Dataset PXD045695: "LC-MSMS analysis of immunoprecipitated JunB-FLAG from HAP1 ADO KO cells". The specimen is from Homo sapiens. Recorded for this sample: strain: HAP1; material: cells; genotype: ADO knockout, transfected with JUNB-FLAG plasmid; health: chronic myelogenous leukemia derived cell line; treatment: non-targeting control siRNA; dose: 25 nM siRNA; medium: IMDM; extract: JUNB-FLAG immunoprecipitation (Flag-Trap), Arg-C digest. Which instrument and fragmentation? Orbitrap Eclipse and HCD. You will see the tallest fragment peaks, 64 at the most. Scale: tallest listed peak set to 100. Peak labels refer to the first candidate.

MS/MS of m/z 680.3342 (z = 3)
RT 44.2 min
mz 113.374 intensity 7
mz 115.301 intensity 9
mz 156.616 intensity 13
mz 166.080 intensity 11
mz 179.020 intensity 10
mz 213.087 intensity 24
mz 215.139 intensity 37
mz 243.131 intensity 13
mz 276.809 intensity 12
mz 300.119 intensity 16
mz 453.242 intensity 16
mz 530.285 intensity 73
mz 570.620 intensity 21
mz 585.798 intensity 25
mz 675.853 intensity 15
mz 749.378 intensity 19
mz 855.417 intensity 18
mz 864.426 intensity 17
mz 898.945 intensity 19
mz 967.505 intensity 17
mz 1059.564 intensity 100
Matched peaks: 213.087 is int PD, 215.139 is a2, 243.131 is b2, 300.119 is int SPD, 453.242 is y7++, 530.285 is y9++, 585.798 is y10-NH3++, 675.853 is y11++, 749.378 is y12++, 855.417 is y14++, 898.945 is y15++, 1059.564 is y9
Top hit: ELSPDFYQPGPDYVKQR (strong, 90%)
Mods: none; Theoretical neutral mass: 2037.9796 Da; Error: +0.6 ppm; Bonds covered: 6 of 16; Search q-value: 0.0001; Protein: Junctophilin-1 (JPH1, Q9HDC5); Residues: 411-427; Neutral mass: 2037.981 Da; Order not shown by the fragments: E1-L2, P4-D5, Y7-Q8, P9-G10, P11-R17